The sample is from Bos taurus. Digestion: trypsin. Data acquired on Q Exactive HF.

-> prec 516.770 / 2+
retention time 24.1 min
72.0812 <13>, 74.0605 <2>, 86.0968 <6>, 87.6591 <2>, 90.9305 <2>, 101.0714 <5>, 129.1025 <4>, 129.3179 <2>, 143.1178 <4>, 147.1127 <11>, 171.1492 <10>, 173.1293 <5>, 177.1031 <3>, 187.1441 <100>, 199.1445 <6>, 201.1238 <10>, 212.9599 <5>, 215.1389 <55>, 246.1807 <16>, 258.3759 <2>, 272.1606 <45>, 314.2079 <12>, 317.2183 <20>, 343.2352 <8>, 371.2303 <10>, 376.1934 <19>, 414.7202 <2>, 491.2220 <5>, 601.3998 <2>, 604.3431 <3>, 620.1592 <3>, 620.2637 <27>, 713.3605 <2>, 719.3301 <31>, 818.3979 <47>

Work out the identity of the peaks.
  376.1934 y3+
  491.2220 y4+
  620.2637 y5+
  719.3301 y6+
  818.3979 y7+
  215.1389 b2+
  314.2079 b3+
  74.0605 a1+
  187.1441 a2+
  171.1492 int(VV-CO)
  199.1445 int(VV)
  72.0812 imm(V)
  86.0968 imm(L/I)

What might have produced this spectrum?
TIVVEDNRS
Match probability: 0.99

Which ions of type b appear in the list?
b2 and b3.